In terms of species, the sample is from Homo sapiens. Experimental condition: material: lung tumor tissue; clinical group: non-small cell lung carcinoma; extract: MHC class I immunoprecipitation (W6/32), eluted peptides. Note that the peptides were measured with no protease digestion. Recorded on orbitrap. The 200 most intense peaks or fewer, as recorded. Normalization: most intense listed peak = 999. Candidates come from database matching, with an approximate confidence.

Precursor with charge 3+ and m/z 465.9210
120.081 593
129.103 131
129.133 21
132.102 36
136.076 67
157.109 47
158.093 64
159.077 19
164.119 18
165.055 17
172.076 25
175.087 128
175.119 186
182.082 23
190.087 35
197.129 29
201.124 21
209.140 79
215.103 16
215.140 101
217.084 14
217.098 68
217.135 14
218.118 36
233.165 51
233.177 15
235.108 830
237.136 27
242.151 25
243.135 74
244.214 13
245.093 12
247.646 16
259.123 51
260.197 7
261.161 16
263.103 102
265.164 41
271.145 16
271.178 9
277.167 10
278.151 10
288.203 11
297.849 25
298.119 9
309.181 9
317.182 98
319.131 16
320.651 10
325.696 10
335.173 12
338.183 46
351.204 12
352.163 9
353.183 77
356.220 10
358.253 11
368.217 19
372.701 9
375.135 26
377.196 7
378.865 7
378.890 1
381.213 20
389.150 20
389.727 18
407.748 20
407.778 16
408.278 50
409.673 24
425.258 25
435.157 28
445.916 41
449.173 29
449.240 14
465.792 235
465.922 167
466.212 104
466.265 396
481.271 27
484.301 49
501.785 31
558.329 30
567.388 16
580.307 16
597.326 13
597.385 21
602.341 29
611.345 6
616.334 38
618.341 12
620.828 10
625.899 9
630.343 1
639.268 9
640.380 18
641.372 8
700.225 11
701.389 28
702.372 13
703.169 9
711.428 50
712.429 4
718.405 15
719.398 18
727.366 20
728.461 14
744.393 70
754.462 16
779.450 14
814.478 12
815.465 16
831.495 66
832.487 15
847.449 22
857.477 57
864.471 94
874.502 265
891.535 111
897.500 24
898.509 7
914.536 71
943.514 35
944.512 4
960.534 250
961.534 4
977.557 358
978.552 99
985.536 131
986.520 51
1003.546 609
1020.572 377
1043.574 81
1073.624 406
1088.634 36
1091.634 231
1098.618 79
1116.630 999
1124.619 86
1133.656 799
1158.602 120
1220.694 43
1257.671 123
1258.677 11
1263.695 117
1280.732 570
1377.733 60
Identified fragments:
immonium F: 120.081
immonium Y: 136.076
y1-H2O: 157.109
y1-NH3: 158.093
y1: 175.119
internal-LE-CO: 215.140
internal-FL-CO: 233.165
a2: 235.108
internal-LQ: 242.151
internal-LE: 243.135
b2-H2O: 245.093
y3^2: 247.646
internal-FL: 261.161
b2: 263.103
y4-NH3^2: 317.182
y4^2: 325.696
y2: 338.183
internal-LEL: 356.220
y5-NH3^2: 381.213
y5^2: 389.727
precursor^3: 465.922
y7-H2O^2: 501.785
y8-H2O^2: 558.329
y6-NH3: 874.502
y6: 891.535
y7-NH3: 1003.546
y7: 1020.572
y8-NH3: 1116.630
y8: 1133.656
y9-NH3: 1263.695
y9: 1280.732
Peptide candidates: {"DFLELQRRYR": "99%"}
Molecular formula: C62H98N20O17 | Calculated monoisotopic mass: 1394.7419 Da | From protein: Cell cycle and apoptosis regulator protein 2 (CCAR2, Q8N163) | Position in protein: 239-248 | Organism: Homo sapiens